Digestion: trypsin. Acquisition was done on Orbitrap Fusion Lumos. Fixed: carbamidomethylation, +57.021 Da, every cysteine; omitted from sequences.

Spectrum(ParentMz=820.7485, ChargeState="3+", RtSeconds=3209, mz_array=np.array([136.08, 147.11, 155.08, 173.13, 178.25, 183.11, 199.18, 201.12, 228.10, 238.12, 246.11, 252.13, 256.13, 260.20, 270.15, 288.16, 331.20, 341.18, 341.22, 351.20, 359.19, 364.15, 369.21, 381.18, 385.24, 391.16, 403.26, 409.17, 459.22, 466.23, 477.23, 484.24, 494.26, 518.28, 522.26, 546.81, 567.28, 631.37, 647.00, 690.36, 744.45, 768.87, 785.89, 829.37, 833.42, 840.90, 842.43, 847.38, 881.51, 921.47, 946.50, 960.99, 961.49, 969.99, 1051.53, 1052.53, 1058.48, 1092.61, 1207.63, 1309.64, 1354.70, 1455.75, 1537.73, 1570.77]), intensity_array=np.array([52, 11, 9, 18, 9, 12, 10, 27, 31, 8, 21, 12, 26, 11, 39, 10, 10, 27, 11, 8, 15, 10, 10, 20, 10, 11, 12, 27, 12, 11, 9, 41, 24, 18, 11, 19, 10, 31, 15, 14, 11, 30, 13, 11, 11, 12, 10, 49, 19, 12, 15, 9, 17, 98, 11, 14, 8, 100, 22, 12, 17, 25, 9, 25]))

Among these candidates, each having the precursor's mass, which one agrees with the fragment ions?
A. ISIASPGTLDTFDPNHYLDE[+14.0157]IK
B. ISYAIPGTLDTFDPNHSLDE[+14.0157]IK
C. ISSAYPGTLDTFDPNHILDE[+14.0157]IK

C, peptide ISSAYPGTLDTFDPNHILDE[+14.0157]IK. Matched b and y ion counts: 7 for A, 6 for B and 22 for C.

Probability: 90%
Peaks accounted for: 1092.61 -> y9 | 969.99 -> y17++ | 136.08 -> Y immonium | 484.24 -> int(PGTLD) | 270.15 -> b3-H2O | 228.10 -> int(SSA-H2O) | 631.37 -> y5 | 341.18 -> b4-H2O | 201.12 -> b2 | 409.17 -> int(SSAY) | 256.13 -> int(PGT) | 1455.75 -> y12 | 1570.77 -> y13 | 494.26 -> a5 | 1207.63 -> y10 | 246.11 -> int(SSA) | 881.51 -> y7 | 546.81 -> y9++ | 518.28 -> y4 | 173.13 -> a2 | 961.49 -> y17-NH3++ | 1354.70 -> y11 | 359.19 -> b4 | 690.36 -> int(PNHILD) | 785.89 -> y13++ | 403.26 -> y3 | 183.11 -> b2-H2O | 921.47 -> y16++ | 744.45 -> y6 | 1051.53 -> y18++ | 147.11 -> y1 | 522.26 -> b5 | 260.20 -> y2 | 364.15 -> int(DTF) | 369.21 -> int(PGTL) | 385.24 -> y3-H2O | 288.16 -> b3 | 331.20 -> a4 | 842.43 -> y14++ | 960.99 -> y17-H2O++ | 477.23 -> int(LDTF) | 155.08 -> int(PG) | 238.12 -> int(PGT-H2O)